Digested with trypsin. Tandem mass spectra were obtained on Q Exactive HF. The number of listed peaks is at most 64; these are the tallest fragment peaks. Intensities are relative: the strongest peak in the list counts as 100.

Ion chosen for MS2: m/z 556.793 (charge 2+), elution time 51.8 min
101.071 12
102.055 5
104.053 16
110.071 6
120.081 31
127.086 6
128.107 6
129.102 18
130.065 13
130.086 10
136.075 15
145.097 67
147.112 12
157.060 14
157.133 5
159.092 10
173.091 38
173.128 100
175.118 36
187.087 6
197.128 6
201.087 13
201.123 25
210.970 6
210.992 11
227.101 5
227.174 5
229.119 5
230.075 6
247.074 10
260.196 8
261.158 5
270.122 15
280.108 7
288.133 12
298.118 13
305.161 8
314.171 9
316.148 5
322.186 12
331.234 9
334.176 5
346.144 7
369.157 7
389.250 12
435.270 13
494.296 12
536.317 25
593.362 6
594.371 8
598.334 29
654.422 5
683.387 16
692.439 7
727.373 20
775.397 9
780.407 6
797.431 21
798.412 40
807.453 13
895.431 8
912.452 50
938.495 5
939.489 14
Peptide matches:
#1 SLDNFFTIR	0.99
Monoisotopic mass: 1111.5662 Da
Share of listed intensity explained: 35%
Stretches of unproven order: S1-L2, T7-I8
Ion assignments: 120.081: imm F, 173.128: a2, 175.118: y1, 201.123: b2, 316.148: b3, 389.250: y3, 536.317: y4, 683.387: y5, 780.407: y6-NH3, 797.431: y6, 895.431: y7-NH3, 912.452: y7